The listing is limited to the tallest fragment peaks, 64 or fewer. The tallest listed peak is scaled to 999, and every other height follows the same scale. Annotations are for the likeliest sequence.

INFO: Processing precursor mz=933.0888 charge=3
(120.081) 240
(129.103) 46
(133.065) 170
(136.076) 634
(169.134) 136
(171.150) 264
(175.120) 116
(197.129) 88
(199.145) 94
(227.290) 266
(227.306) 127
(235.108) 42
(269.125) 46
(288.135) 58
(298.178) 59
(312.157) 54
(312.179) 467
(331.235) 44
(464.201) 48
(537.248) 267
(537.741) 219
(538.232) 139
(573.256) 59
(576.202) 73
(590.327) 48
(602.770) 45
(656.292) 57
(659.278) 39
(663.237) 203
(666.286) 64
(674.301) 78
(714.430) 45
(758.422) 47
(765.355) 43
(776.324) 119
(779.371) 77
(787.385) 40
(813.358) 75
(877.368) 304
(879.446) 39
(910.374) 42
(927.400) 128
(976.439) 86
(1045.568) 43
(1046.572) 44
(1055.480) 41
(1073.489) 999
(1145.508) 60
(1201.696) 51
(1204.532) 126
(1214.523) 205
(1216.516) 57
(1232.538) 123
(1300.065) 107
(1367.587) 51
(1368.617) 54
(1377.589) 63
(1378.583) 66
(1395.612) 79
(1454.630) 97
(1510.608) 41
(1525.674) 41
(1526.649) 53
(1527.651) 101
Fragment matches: y1 at 175.120 | y2 at 312.179 | y4 at 576.202 | y5 at 663.237 | y6 at 776.324 | y7 at 877.368 | y8 at 976.439 | y9 at 1073.489 | y9++ at 537.248 | y10 at 1204.532 | y10++ at 602.770 | y11 at 1367.587 | y12 at 1454.630 | y13 at 1525.674 | y23++ at 1300.065 | b2 at 199.145 | y9-H2O at 1055.480 | y21-NH3++ at 1214.523 | a2 at 171.150 | internal VP-CO at 169.134 | internal VP at 197.129 | internal PGN at 269.125 | internal PVT at 298.178 | imm F at 120.081 | imm Y at 136.076
Suggested sequence: VVPGNGPDQFNFASYMPVTLSC[Methylthio]DHR
Estimated confidence: 99%
Alternative assignments: -
Modifications: methylthio (MMTS) blocking on C22; Monoisotopic mass: 2796.2458 Da; Precursor mass error: -0.4 ppm; Intensity explained: 63%; Bond coverage: 13 of 24; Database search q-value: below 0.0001; Protein's organism: Arabidopsis thaliana; Residues the ladder does not order: P3-F12, C22-D23

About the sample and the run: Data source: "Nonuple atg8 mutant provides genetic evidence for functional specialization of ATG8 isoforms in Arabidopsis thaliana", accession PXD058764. Sampled organism(s): Arabidopsis thaliana. Experimental condition: strain: Col-0; material: seedlings, 7-day-old; extract: streptavidin pull-down of biotinylated proteins, on-bead trypsin digest. Digested with trypsin. How were the spectra acquired? On Orbitrap Exploris 480, using HCD.